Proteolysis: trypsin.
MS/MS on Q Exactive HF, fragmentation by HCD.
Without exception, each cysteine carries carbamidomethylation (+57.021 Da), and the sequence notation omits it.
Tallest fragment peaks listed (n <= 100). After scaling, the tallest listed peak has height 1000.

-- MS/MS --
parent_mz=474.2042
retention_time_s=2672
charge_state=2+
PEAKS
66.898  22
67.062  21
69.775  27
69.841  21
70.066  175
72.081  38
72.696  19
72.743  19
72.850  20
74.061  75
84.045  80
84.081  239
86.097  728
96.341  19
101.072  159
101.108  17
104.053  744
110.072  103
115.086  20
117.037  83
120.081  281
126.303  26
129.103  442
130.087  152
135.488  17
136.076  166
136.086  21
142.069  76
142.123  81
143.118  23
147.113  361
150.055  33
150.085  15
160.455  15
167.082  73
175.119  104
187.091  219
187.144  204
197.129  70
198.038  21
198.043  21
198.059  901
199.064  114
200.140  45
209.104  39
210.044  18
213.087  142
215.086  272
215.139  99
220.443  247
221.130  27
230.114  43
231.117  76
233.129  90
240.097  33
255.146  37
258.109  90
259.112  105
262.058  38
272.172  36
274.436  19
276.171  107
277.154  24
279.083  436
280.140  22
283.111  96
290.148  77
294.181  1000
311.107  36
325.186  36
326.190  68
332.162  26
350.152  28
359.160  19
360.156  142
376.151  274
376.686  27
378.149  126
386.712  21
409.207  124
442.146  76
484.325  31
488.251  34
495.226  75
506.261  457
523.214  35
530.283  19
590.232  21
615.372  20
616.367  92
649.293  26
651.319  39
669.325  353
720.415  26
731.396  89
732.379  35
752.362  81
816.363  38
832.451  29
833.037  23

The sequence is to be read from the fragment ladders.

With a charge of 2+, the precursor at m/z 474.2042 amounts to 946.394 Da as a neutral molecule.

y ladder from the C-terminus, baseline water + proton = 19.018:
y1 147.113: +128.095 = K
y2 294.181: +147.068 = F
y3 409.207: +115.026 = D
y4 506.261: +97.054 = P
y5 669.325: +163.064 = Y
y6 816.363: +147.038 = M(+15.99)
MH+ - last y ion: 131.04 = M

b ladder, starting at 1.007 for a proton, read from the N-terminus:
b2 279.083: +278.076 = possibly D + Y, or M + M(+15.99)
b3 442.146: +163.063 = Y

The matching sequence is MM[Oxidation]YPDFK, which has a calculated mass of 946.393 Da.

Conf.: 0.95
Ions assigned:
immonium P: 70.066
immonium K-NH3: 84.081
immonium K: 101.108
immonium M: 104.053
immonium F: 120.081
y1-H2O+: 129.103
y1-NH3+: 130.087
immonium Y: 136.076
y1+: 147.113
b2-CH4SO+: 215.086
y2-H2O+: 276.171
y2-NH3+: 277.154
b2+: 279.083
y2+: 294.181
int PDF: 360.156
int YPD: 376.151
b3-CH4SO+: 378.149
y3+: 409.207
b3+: 442.146
y4-H2O+: 488.251
y4+: 506.261
b5-CH4SO+: 590.232
y5-H2O+: 651.319
y5+: 669.325
y6-CH4SO+: 752.362
y6+: 816.363